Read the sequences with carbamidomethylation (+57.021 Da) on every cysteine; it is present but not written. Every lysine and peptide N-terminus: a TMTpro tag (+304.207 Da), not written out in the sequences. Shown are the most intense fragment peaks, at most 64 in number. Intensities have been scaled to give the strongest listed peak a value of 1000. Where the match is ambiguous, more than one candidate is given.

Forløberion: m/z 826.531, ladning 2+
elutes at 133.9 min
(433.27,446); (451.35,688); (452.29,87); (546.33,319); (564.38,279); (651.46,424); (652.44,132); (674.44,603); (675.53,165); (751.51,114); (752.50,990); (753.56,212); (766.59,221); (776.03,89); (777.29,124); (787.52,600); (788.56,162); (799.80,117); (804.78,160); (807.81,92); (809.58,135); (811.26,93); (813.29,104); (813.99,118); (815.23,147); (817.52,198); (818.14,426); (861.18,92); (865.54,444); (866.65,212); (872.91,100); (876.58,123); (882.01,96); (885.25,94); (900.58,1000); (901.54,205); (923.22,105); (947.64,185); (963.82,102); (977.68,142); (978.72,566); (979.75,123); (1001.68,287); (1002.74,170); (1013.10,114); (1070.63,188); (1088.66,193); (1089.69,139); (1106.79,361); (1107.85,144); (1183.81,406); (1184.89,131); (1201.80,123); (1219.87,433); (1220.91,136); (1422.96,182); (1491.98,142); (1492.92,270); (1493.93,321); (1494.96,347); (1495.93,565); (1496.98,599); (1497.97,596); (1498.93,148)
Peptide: QLQLITSLK
Reliability: 0.99
Molecular formula: C63[13C]14H136N14[15N]4O20
Theoretical neutral mass: 1651.0529 Da
Intensity explained: 59%
Neutral mass: 1651.047 Da
Fragment assignments: 451.35 -> y(1) +K; 564.38 -> y(2) +L; 651.46 -> y(3) +S; 752.50 -> y(4) +T; 865.54 -> y(5) +I; 978.72 -> y(6) +L; 1106.79 -> y(7) +Q; 1219.87 -> y(8) +L; 433.27 -> b(1) +Q; 546.33 -> b(2) +L; 674.44 -> b(3) +Q; 787.52 -> b(4) +L; 900.58 -> b(5) +I; 1001.68 -> b(6) +T; 1088.66 -> b(7) +S; 1201.80 -> b(8) +L; 1070.63 -> b(7)-H2O; 817.52 -> precursor-H2O++; 452.29 -> y(1) iso1; 652.44 -> y(3) iso1; 675.53 -> b(3) iso1; 753.56 -> y(4) iso1; 788.56 -> b(4) iso1; 866.65 -> y(5) iso1; 901.54 -> b(5) iso1; 979.75 -> y(6) iso1; 1002.74 -> b(6) iso1; 1107.85 -> y(7) iso1; 1220.91 -> y(8) iso1

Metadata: The sample originates from Homo sapiens. The sample: strain: HEK293A; material: cells; extract: streptavidin pulldown of biotinylated proteins; multiplexed conditions: Galphaq(Q209L)-TurboID, Galphaq(wild type)-TurboID, TurboID-CaaX control. Proteins were cut into peptides with trypsin. The instrument was Orbitrap Fusion, and the fragmentation method was CID. Expect fragment mass errors of up to 0.5 m/z.